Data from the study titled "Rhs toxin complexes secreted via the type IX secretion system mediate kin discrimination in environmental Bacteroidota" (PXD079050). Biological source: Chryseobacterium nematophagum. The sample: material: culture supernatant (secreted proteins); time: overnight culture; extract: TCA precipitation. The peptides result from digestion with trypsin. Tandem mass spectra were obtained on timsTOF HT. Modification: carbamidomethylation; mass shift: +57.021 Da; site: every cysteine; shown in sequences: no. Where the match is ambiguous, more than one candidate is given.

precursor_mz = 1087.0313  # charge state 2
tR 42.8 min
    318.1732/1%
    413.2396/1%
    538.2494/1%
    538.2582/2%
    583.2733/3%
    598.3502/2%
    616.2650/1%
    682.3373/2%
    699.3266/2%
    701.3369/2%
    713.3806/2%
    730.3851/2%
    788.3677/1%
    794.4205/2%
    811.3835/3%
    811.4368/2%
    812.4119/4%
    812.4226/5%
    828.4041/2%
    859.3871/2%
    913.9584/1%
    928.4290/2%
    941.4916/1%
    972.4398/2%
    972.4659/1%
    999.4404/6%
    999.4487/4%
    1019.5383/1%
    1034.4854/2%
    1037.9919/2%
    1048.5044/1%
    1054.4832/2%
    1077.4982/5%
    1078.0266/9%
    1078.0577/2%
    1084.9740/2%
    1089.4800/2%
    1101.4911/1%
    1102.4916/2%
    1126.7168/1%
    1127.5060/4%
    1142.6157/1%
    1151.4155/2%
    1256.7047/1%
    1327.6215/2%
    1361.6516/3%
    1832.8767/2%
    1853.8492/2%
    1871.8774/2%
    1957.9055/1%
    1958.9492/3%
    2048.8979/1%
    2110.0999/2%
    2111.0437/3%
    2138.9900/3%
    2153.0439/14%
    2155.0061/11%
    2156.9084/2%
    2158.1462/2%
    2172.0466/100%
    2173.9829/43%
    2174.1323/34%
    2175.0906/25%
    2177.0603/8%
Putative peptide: TTVTDNTLSLQGMEVSM[Oxidation]TTK
Probability correct: 90%
Modifications: oxidation on M17
Explained intensity: 9%
Backbone bonds with an ion: 8 of 19
Precursor neutral mass: 2172.048 Da
Peak identities:
583.27 y5
682.34 y6
811.38 y7
828.40 y15 2+
999.45 y9
1078.03 parent-H2O 2+
1127.51 y10
1327.62 y12
1853.85 y17-H2O
1871.88 y17